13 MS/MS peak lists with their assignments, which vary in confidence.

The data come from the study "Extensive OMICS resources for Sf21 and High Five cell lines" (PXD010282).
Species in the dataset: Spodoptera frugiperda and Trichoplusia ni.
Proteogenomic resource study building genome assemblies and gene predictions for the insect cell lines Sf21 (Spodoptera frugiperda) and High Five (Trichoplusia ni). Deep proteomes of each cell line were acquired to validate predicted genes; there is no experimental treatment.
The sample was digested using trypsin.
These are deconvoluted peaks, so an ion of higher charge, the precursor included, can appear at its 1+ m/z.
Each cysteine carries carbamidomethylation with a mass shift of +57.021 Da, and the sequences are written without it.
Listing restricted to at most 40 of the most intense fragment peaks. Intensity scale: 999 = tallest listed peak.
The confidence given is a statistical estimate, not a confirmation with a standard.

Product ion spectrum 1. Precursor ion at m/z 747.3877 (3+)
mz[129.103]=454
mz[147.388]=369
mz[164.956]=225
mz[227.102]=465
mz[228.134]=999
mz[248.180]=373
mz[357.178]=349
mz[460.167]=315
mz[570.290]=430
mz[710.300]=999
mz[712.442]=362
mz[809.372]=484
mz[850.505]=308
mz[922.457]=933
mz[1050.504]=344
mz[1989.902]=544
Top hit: [+43.0058]-LAENVPAPEIIQIVSEDTMK
Est. probability: 40%
Competing matches: something unlisted (confidence 60%)
Peak labels: b2 (228.13), y6 (710.30), y8 (922.46), y7 (809.37), int. PE (227.10), a1 (129.10), b5 (570.29), b3 (357.18), y9 (1050.50)

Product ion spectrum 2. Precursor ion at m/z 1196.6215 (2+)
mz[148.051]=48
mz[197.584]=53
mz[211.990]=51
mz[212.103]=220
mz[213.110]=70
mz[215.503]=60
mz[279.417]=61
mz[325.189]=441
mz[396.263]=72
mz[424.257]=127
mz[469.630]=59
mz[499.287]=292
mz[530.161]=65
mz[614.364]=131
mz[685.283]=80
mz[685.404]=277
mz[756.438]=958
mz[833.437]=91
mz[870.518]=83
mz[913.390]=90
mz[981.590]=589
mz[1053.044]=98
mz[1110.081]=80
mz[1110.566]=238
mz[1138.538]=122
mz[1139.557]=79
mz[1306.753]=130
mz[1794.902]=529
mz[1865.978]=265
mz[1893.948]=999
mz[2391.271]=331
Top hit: RLASSVAAPKPLDEDDEVPNLVG
Est. probability: 90%
Competing matches: none
Intensity explained: 77%; Cleavages seen: 9 of 22; Order not shown by the fragments: R1-V6, P9-K10, P11-D13, E14-D16, P19-N20, L21-G23
Peak labels: b18 (1893.95), b8 (756.44), b10 (981.59), b17 (1794.90), int. PNL (325.19), y5 (499.29), b7 (685.40), a18 (1865.98), int. PN (212.10), b6 (614.36), b13 (1306.75), int. VPNL (424.26), b20^2 (1053.04), b16^2 (833.44), y22-NH3^2 (1110.08)

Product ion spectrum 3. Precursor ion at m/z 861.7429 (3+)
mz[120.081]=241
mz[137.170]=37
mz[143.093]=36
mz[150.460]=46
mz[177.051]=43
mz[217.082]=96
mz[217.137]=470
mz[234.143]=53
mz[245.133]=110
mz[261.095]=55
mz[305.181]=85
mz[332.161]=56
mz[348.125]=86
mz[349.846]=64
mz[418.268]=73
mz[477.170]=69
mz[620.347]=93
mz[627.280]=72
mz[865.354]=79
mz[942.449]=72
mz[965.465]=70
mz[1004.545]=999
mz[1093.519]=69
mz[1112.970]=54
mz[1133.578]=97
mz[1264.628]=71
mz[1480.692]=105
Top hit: QSEYKIHSESYQSYPKTEYSK isolated at M+1
Est. probability: 60%
Competing matches: something unlisted (confidence 40%)
Peak labels: b12 (1480.69), y16-NH3^2 (965.47), b18^2 (1093.52), y2 (234.14)

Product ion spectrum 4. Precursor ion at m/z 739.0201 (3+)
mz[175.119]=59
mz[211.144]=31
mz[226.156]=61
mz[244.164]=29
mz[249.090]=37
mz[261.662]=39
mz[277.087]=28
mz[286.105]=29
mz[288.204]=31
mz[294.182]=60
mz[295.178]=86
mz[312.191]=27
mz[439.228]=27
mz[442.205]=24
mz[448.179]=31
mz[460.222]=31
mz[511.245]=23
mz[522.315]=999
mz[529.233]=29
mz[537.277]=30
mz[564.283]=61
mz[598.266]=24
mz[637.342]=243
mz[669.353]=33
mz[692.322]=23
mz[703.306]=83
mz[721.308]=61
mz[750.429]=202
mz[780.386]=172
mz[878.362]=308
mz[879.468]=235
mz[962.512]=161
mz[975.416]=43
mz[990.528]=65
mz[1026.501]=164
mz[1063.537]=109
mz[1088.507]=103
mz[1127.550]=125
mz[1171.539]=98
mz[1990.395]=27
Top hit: SES[+79.9663]PKPTAPLTM[+15.9949]EIDPHLR
Est. probability: 80%
Competing matches: S[+79.9663]ESPKPTAPLTM[+15.9949]EIDPHLR (confidence 15%)
Protein match: Serrate RNA effector molecule homolog (LOC113496972, A0A7E5VVN6); Protein positions: 311-329
Peak labels (best match): y4 (522.32), b8 (878.36), y5 (637.34), y7 (879.47), y6 (750.43), b8-H3PO4 (780.39), y8 (1026.50), y8-CH4SO (962.51), y9 (1127.55), b10 (1088.51), b11-H2O (1171.54), b10-H3PO4 (990.53), int. PK (226.16), y9^2 (564.28), int. PLT-H2O (294.18), y1 (175.12), b9 (975.42), y4^2 (261.66), int. TM[+15.9949] (249.09), y11^2 (669.35), int. PL (211.14), y2 (288.20), b3-H3PO4 (286.11), int. M[+15.9949]E (277.09), int. PLT (312.19), b9-H3PO4^2 (439.23), b5-H3PO4 (511.25)

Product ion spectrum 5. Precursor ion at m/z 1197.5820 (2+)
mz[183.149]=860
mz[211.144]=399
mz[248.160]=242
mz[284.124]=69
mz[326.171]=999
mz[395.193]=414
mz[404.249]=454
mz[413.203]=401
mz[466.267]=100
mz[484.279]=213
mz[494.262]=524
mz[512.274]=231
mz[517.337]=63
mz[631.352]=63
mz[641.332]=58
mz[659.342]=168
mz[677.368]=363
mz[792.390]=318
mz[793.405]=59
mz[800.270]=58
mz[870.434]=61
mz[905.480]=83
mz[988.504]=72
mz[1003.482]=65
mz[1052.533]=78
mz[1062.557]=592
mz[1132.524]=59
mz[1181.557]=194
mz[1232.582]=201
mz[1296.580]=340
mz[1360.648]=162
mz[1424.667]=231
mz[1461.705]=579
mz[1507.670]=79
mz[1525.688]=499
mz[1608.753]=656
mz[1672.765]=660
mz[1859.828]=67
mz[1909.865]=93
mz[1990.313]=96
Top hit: PIPIDSVFTQDEM[+15.9949]IDCIGVTK
Est. probability: 99%
Competing matches: none
Intensity explained: 70%; Cleavages seen: 12 of 20; Protein match: 60S ribosomal protein L3 (LOC113506956, A0A7E5WYP5); Protein positions: 204-224; Order not shown by the fragments: P1-I2, P3-V7, E12-M13, G18-V19, T20-K21
Peak labels: int. PID (326.17), a2 (183.15), y14 (1672.77), y14-CH4SO (1608.75), y13 (1525.69), y4 (404.25), int. PIDS (413.20), b2 (211.14), y6 (677.37), y11 (1296.58), y7 (792.39), y2 (248.16), int. PIDSV (512.27), y12 (1424.67), y11-CH4SO (1232.58), y10 (1181.56), int. PIDSVF (659.34), y12-CH4SO (1360.65), y8 (905.48), y13-H2O (1507.67), b16-H2O (1859.83), y5 (517.34)

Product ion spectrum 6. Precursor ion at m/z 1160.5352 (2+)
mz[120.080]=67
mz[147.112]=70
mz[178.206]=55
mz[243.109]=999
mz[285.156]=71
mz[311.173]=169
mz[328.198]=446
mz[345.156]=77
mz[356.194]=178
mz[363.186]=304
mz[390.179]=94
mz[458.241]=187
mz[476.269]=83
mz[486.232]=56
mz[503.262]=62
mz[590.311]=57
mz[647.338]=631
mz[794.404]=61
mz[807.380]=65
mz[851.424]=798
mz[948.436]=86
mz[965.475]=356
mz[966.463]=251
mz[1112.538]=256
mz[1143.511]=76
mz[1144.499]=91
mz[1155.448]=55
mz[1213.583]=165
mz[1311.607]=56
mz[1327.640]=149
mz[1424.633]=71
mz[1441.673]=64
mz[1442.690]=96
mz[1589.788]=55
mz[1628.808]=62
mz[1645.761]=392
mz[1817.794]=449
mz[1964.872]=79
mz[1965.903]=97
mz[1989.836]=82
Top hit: AGNIFGN[+0.9840]GFNNTFNGFGNLSEK
Est. probability: 90%
Competing matches: none
Intensity explained: 79%; Cleavages seen: 16 of 21; Protein match: PTB domain-containing adapter protein ced-6 isoform X1 (LOC113504275, A0A7E5WNI0); Protein positions: 509-530; Order not shown by the fragments: A1-N3, G6-N7, G8-F9, S20-E21
Peak labels: b3 (243.11), y8 (851.42), y6 (647.34), y17 (1817.79), a4 (328.20), y15 (1645.76), y9 (965.48), y3 (363.19), y10 (1112.54), b4 (356.19), y11 (1213.58), y12 (1327.64), y9-NH3 (948.44), y4 (476.27), y18 (1964.87), int. GNI (285.16), y13-NH3 (1424.63), y1 (147.11), F immonium (120.08), y13 (1441.67), b5 (503.26), y7 (794.40), y5 (590.31), b5-NH3 (486.23)

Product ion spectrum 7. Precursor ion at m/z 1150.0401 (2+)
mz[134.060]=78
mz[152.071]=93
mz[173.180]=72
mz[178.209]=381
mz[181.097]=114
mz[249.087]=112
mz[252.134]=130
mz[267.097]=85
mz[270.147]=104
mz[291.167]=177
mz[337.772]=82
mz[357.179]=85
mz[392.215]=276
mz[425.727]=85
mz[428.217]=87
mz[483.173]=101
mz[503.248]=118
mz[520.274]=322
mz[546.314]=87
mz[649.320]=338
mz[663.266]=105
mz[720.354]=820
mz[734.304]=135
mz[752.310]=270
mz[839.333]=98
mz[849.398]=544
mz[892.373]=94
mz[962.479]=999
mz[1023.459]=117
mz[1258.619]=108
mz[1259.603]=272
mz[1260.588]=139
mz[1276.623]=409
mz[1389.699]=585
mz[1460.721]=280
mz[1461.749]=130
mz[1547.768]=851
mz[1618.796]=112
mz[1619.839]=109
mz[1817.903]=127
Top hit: unassigned

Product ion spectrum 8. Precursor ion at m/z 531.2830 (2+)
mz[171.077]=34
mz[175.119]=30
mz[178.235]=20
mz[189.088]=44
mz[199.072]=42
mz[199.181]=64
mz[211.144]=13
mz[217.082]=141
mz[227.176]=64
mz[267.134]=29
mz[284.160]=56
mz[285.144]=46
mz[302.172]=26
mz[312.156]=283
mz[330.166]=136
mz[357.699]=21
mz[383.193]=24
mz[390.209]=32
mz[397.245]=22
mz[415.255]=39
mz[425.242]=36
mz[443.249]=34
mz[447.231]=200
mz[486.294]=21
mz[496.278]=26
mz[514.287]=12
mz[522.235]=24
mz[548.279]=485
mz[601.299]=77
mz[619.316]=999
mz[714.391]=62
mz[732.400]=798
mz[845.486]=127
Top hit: N[+0.9840]TILATGGTGR
Est. probability: 98%
Competing matches: none
Intensity explained: 92%; Cleavages seen: 7 of 10; Order not shown by the fragments: N1-T2, G8-G10
Peak labels: y7 (619.32), y8 (732.40), y6 (548.28), b3-H2O (312.16), y5 (447.23), b2 (217.08), b3 (330.17), y9 (845.49), int. IL-CO (199.18), int. IL (227.18), y8-H2O (714.39), a2 (189.09), b2-H2O (199.07), a4 (415.26), b4-H2O (425.24), b4 (443.25), y4 (390.21), y1 (175.12), b5-H2O (496.28), a3 (302.17), y8-H2O^2 (357.70), a5 (486.29), b5 (514.29)

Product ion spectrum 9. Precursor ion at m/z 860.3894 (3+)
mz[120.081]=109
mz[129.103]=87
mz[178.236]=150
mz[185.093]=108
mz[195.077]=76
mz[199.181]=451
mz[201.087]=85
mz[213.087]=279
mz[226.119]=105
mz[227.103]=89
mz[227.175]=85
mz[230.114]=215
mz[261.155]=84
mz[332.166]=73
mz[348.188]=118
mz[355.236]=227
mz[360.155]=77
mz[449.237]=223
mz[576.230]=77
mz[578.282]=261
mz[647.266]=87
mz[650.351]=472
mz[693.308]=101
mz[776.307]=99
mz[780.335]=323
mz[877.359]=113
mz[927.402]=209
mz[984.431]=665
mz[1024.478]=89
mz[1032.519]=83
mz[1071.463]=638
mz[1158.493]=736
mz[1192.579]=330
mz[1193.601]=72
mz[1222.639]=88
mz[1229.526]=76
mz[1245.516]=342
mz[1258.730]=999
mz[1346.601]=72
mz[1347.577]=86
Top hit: IIQTPDFSEAETSSSGFSDETSNK isolated at M+2
Est. probability: 99%
Competing matches: none
Intensity explained: 70%; Cleavages seen: 13 of 23; Order not shown by the fragments: T4-T12, N23-K24
Peak labels: y11 (1158.49), y9 (984.43), y10 (1071.46), b6-H2O (650.35), a2 (199.18), y12 (1245.52), y7 (780.34), int. PD (213.09), y5 (578.28), b3 (355.24), y4 (449.24), int. QT (230.11), y8 (927.40), y3 (348.19), F immonium (120.08), int. PD-CO (185.09), y6 (693.31), y1-H2O (129.10), int. PDFSEA (647.27), b2 (227.18), int. EA (201.09), y2 (261.16), int. PDF (360.16), int. PDFSE (576.23)

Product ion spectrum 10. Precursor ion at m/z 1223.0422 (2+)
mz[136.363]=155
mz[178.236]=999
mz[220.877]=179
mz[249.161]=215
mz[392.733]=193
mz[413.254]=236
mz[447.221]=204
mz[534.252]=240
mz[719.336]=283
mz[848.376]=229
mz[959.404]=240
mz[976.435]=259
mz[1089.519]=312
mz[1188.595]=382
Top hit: LYEEDDQSEFVLQEGQSDNAK isolated at M+1
Est. probability: 90%
Competing matches: none
Intensity explained: 57%; Cleavages seen: 7 of 20; Protein match: DnaJ homolog dnj-5 (LOC113502381, A0A7E5WG96); Protein positions: 430-450; Order not shown by the fragments: L1-F10, G15-Q16, D18-K21
Peak labels: y11 (1188.60), y10 (1089.52), y7 (719.34), y9 (976.44), y5 (534.25), y9-NH3 (959.40), y8 (848.38), a2 (249.16), y4 (447.22)

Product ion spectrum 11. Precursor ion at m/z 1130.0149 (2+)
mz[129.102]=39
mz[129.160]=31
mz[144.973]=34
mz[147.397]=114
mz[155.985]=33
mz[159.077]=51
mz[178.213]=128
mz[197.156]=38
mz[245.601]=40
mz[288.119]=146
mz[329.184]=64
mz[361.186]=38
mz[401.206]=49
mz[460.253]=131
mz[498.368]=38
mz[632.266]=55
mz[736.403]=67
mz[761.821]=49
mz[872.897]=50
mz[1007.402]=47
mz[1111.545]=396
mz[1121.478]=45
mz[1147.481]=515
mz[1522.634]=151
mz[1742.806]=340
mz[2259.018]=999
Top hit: SAELN[+0.9840]GSDRTDPYDYLNQAK isolated at M+1
Est. probability: 90%
Competing matches: none
Intensity explained: 54%; Cleavages seen: 7 of 19; Protein match: Uncharacterized protein LOC113501910 isoform X1 (LOC113501910, A0A7E5WED3); Protein positions: 312-331; Order not shown by the fragments: S1-A2, G6-D11, P12-D14, Y15-L16, N17-K20
Peak labels: b11 (1147.48), y9 (1111.55), y15 (1742.81), b14 (1522.63), b3 (288.12), y4 (460.25), y6 (736.40), y3-NH3 (329.18), b2 (159.08), b4 (401.21), b14^2 (761.82), y1-H2O (129.10)

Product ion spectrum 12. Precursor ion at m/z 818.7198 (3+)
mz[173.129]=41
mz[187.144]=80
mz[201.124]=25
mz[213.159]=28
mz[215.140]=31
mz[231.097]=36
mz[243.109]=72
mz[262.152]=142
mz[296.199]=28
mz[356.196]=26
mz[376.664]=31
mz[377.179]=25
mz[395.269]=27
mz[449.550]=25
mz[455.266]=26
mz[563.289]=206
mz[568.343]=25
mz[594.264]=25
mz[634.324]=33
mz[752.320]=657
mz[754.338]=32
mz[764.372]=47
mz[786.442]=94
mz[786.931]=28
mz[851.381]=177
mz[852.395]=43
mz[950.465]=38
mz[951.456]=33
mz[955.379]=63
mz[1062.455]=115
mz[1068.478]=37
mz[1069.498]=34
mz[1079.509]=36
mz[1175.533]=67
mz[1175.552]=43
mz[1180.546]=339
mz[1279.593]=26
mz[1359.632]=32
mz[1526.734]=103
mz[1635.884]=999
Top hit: TIAM[+15.9949]QNTN[+0.9840]GNIVTEVVPYDDSR
Est. probability: 60%
Competing matches: TIAM[+15.9949]QNTNGN[+0.9840]IVTEVVPYDDSR (confidence 15%); TIAM[+15.9949]QN[+0.9840]TNGNIVTEVVPYDDSR (confidence 10%)
Peak labels (best match): y6 (752.32), y10 (1180.55), y7 (851.38), y2 (262.15), b10 (1062.46), a2 (187.14), int. QN (243.11), b11 (1175.53), int. VT-CO (173.13), y8 (950.47), y9 (1079.51), int. TE (231.10), b2 (215.14), y6^2 (376.66), int. IV (213.16), int. VVP (296.20), y11 (1279.59), int. VT (201.12), y3 (377.18)

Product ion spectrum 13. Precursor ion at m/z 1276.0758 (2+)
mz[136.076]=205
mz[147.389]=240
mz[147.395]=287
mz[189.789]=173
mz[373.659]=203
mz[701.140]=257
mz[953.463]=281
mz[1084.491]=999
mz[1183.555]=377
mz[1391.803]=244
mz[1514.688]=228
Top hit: DLYEGIDTEETTVMTSTTGETTR isolated at M+1
Est. probability: 60%
Competing matches: something unlisted (confidence 40%)
Peak labels: y10 (1084.49), y11 (1183.56), y9 (953.46), y14 (1514.69), Y immonium (136.08)